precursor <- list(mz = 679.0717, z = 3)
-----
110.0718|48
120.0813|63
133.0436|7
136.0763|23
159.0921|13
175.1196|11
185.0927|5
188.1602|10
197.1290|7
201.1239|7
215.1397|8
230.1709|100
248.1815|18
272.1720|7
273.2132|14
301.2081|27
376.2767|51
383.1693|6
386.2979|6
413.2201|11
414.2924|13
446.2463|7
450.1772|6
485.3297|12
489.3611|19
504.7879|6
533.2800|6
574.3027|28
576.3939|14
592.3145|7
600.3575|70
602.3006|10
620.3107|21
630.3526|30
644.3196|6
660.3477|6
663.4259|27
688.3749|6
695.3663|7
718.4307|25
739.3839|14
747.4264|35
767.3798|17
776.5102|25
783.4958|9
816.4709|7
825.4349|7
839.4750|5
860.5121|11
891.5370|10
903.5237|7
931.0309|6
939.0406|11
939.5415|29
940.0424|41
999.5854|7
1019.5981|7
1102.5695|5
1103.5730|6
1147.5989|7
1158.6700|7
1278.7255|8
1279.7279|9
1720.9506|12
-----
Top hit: [+229.1629]-ALADFIRQN[+0.9840]LSSIK[+229.1629] (confidence 0.95); else [+229.1629]-ALADFIRQ[+0.9840]NLSSIK[+229.1629] (confidence 0.05)
Chemical formula: C86[13C]8H157N21[15N]2O26; Mass error: +2.6 ppm; Explained intensity: 54%; Cleavages seen: 13 of 13; Precursor neutral mass: 2034.193 Da
Explained peaks for the leading candidate:
-----
110.0718|48 (n/a)
120.0813|63 (imm. F)
133.0436|7 (n/a)
136.0763|23 (n/a)
159.0921|13 (n/a)
175.1196|11 (n/a)
185.0927|5 (n/a)
188.1602|10 (n/a)
197.1290|7 (n/a)
201.1239|7 (int. LS)
215.1397|8 (n/a)
230.1709|100 (cleaved tag)
248.1815|18 (n/a)
272.1720|7 (n/a)
273.2132|14 (a1)
301.2081|27 (b1)
376.2767|51 (y1)
383.1693|6 (n/a)
386.2979|6 (a2)
413.2201|11 (n/a)
414.2924|13 (b2)
446.2463|7 (n/a)
450.1772|6 (n/a)
485.3297|12 (b3)
489.3611|19 (y2)
504.7879|6 (n/a)
533.2800|6 (n/a)
574.3027|28 (n/a)
576.3939|14 (y3)
592.3145|7 (n/a)
600.3575|70 (b4)
602.3006|10 (n/a)
620.3107|21 (n/a)
630.3526|30 (b9²⁺)
644.3196|6 (n/a)
660.3477|6 (n/a)
663.4259|27 (y4)
688.3749|6 (n/a)
695.3663|7 (n/a)
718.4307|25 (y10²⁺)
739.3839|14 (n/a)
747.4264|35 (b5)
767.3798|17 (n/a)
776.5102|25 (y5)
783.4958|9 (n/a)
816.4709|7 (n/a)
825.4349|7 (n/a)
839.4750|5 (n/a)
860.5121|11 (b6)
891.5370|10 (y6)
903.5237|7 (n/a)
931.0309|6 (n/a)
939.0406|11 (n/a)
939.5415|29 (n/a)
940.0424|41 (n/a)
999.5854|7 (b7-NH3)
1019.5981|7 (y7)
1102.5695|5 (n/a)
1103.5730|6 (n/a)
1147.5989|7 (n/a)
1158.6700|7 (y8-NH3)
1278.7255|8 (n/a)
1279.7279|9 (n/a)
1720.9506|12 (n/a)
-----

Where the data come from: This sample is of Mus musculus origin. Experimental condition: strain: C57BL/6J; material: pancreatic islets.